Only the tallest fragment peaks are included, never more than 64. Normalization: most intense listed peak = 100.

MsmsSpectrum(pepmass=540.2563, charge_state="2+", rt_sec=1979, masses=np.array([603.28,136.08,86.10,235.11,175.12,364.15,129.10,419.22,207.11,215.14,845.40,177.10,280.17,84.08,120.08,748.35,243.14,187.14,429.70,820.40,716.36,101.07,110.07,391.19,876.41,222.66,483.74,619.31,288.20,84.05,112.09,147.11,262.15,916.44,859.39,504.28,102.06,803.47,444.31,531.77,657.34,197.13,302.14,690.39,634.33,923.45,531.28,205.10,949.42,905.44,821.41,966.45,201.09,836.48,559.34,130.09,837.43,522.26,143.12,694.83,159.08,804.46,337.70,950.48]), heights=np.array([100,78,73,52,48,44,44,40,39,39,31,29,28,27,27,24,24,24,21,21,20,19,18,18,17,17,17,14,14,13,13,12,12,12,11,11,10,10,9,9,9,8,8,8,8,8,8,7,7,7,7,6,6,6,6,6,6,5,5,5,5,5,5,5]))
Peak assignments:
- y1, 175.12
- y2, 262.15
- y3, 391.19
- y5, 603.28
- y5²⁺, 302.14
- y6, 716.36
- y7, 845.40
- y8, 916.44
- b2, 235.11
- b3, 364.15
- a2, 207.11
- int. AE, 201.09
- int. EI-CO, 215.14
- int. EI, 243.14
- immonium E-H2O, 84.05
- immonium L/I, 86.10
- immonium E, 102.06
- immonium R-NH3, 112.09
- immonium Y, 136.08
Match: YAEIPDESR - high, 99%
Calculated monoisotopic mass: 1078.4931 Da
Share of listed intensity explained: 51%
Bond coverage: 7 of 8
Protein match: Dedicator of cytokinesis protein 11 (DOCK11, Q5JSL3)
Location: 1013-1021
Precursor neutral mass: 1078.498 Da
Order not shown by the fragments: P5-D6

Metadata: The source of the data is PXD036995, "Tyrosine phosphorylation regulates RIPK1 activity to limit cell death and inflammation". Organism: Homo sapiens. The study asks how tyrosine phosphorylation of RIPK1 regulates TNF-induced cell death and inflammation. For the proteomics part, Flag-tagged human RIPK1 was overexpressed in HEK293T cells and immunoprecipitated to identify associated proteins, including candidate kinases, by LC-MS/MS of excised gel bands. Proteins were proteolysed with trypsin. Data were collected with HCD fragmentation on Orbitrap Fusion.